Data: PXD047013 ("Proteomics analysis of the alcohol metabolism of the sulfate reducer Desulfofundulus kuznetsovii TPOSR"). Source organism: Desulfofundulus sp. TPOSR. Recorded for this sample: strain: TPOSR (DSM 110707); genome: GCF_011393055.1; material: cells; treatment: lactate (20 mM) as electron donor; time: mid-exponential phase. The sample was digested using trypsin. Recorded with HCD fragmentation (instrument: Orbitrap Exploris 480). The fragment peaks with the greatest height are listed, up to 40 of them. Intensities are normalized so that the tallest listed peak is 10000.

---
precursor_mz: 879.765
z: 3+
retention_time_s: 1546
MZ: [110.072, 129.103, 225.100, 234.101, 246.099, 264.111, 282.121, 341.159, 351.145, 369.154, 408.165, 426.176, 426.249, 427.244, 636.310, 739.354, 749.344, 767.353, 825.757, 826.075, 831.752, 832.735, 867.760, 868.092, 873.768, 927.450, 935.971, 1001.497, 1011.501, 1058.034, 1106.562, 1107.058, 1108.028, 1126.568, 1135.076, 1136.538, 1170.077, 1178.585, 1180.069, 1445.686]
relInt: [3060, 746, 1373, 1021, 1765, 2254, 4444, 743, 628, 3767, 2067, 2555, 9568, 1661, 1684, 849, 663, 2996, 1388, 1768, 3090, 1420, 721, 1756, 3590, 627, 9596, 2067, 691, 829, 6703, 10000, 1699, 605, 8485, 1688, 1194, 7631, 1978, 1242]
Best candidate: GSHSGPLMPVSMQQATPSRFDGPPR
Certainty: 0.90
Formula: C112H177N35O35S2; Monoisotopic mass: 2636.2588 Da; Matched intensity: 82%; Bond coverage: 8 of 24; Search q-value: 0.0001
Explained peaks: 1107.058 -> y20(2+) M+1, 935.971 -> y17(2+), 426.249 -> y4, 1135.076 -> y21(2+), 1178.585 -> y22(2+), 1106.562 -> y20(2+), 282.121 -> b3, 369.154 -> b4, 873.768 -> precursor-H2O(3+), 831.752 -> y23(3+), 110.072 -> imm(H), 767.353 -> b8, 426.176 -> b5, 264.111 -> b3-H2O, 408.165 -> b5-H2O, 1001.497 -> y18(2+), 636.310 -> b7, 225.100 -> int. SH, 1170.077 -> y22-NH3(2+), 1058.034 -> y19(2+), 341.159 -> a4, 1011.501 -> y9-NH3, 749.344 -> b8-H2O, 351.145 -> b4-H2O, 927.450 -> y17-NH3(2+), 1126.568 -> y21-NH3(2+)